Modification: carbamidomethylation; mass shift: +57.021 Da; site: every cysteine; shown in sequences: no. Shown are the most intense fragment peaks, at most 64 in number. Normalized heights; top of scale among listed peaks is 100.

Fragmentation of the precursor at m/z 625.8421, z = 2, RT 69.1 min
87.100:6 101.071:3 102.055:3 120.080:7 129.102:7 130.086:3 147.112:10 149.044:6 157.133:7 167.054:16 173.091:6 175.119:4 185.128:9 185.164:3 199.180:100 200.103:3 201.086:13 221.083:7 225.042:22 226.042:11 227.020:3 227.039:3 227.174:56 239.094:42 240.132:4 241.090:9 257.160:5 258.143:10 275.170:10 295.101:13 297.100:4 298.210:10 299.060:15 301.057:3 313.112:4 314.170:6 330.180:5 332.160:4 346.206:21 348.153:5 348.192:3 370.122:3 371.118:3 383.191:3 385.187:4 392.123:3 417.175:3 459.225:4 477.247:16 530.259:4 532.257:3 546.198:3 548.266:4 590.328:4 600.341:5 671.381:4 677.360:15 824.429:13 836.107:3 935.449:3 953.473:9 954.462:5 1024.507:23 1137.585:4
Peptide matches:
1. ILAEFSLMAQK - 0.99
PTMs: none
Elemental formula: C57H95N13O16S
Calculated mass: 1249.6740 Da
Precursor mass error: -3.5 ppm
Matched intensity: 63%
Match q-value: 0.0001
Precursor neutral mass: 1249.670 Da
Residues the ladder does not order: none
Matched peaks: 147.112 [y1+ +K]; 275.170 [y2+ +Q]; 346.206 [y3+ +A]; 477.247 [y4+ +M]; 590.328 [y5+ +L]; 677.360 [y6+ +S]; 824.429 [y7+ +F]; 953.473 [y8+ +E]; 1024.507 [y9+ +A]; 1137.585 [y10+ +L]; 227.174 [b2+ +IL]; 298.210 [b3+ +A]; 129.102 [y1-H2O+]; 130.086 [y1-NH3+]; 257.160 [y2-H2O+]; 258.143 [y2-NH3+]; 330.180 [y6-H2O++]; 199.180 [a2+]; 157.133 [internal-LA-CO]; 173.091 [internal-AE-CO]; 185.128 [internal-LA]; 200.103 [internal-AQ]; 201.086 [internal-AE]; 314.170 [internal-LAE]; 332.160 [internal-SLM]; 348.153 [internal-AEF]; 348.192 [internal-FSL]; 101.071 [immonium Q]; 102.055 [immonium E]; 120.080 [immonium F]

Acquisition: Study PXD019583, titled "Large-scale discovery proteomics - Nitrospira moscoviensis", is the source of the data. Taxon: Nitrospira moscoviensis. Conditions of this sample: run type: fraction series; strain: M-1; genome: NZ_CP011801.1; material: cells; medium: NOB mineral salts medium with nitrite; setting: membrane bioreactor, steady state; extract: soluble protein fraction, high pH reversed-phase fractionated; fraction: high pH fraction 7. The protein sample was treated with trypsin for digestion. Recorded on Q Exactive.